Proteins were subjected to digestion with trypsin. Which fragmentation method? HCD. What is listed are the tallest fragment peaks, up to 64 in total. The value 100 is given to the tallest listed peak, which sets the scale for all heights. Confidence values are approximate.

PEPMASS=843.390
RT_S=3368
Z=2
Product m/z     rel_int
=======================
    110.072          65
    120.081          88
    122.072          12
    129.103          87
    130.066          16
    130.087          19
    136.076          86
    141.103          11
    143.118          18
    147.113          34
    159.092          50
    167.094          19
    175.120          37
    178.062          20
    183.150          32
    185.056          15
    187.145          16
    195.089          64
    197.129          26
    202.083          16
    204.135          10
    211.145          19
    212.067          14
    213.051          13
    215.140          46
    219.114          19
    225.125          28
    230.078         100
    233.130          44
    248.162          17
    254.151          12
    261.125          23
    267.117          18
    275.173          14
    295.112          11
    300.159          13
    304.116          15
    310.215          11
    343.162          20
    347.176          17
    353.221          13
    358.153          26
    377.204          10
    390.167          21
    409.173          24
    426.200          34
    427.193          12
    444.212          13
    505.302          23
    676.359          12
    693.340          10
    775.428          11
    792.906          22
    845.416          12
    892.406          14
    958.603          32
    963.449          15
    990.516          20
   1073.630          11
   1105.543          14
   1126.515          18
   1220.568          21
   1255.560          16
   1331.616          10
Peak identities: y1 147.113 | y2 204.135 | y3 275.173 | y8 892.406 | y9 963.449 | y10 1126.515 | y11 1255.560 | y1-H2O 129.103 | y1-NH3 130.087 | a2 143.118 | Y immonium 136.076
Likeliest peptide: GLPYEYAEEDLMAGK (99%)
Modifications: none; Formula: C75H112N16O26S; Monoisotopic mass: 1684.7654 Da; Neutral mass: 1684.765 Da; Residues whose order the peaks leave open: G1-Y4, E8-M12
Probably mixed in: DNLTLWTSDMQDDGADEIKETK, 3+, precursor 842.38. Ions: b2 230.078 | y2 248.162 | b3 343.162 | y3 377.204 | b4 444.212 | y4 505.302 | y9 990.516 | y10 1105.543 | y11 1220.568